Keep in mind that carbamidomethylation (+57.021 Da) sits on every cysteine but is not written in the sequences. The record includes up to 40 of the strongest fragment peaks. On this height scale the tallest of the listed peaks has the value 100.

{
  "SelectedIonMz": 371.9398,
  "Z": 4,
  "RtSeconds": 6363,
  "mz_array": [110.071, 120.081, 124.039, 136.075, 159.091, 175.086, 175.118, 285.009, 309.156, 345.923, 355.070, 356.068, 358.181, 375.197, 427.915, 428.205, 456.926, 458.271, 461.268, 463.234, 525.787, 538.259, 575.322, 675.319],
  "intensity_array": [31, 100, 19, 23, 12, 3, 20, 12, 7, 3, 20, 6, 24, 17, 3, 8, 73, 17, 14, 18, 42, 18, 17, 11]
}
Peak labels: y1 at 175.118, y3 at 375.197, y4 at 538.259, y5 at 675.319, y7++ at 463.234, y7+++ at 309.156, y8+++ at 358.181, immonium H at 110.071, immonium F at 120.081, immonium Y at 136.075
Candidates, best first:
1. NANLFHLHYAER - 99%
Elemental formula: C67H97N21O18 | Calculated monoisotopic mass: 1483.7320 Da | Precursor mass error: -1.3 ppm | Intensity explained: 52% | Cleavages seen: 6 of 11 | Source protein: Inner membrane peptidase (sohB, Q88G04) | Position in protein: 298-309 | Protein's organism: Pseudomonas putida | Order taken from the database: N1-L4, H6-L7, A10-E11

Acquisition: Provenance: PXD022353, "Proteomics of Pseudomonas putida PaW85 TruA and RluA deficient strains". Organism of origin: Pseudomonas putida KT2440. Conditions of this sample: strain: PaW85 (KT2440 isogenic); material: whole cells; genotype: rluA deletion; medium: M9 glucose + casamino acids; time: mid-log phase. Peptides were produced with trypsin as the protease. The spectra were recorded on LTQ Orbitrap XL.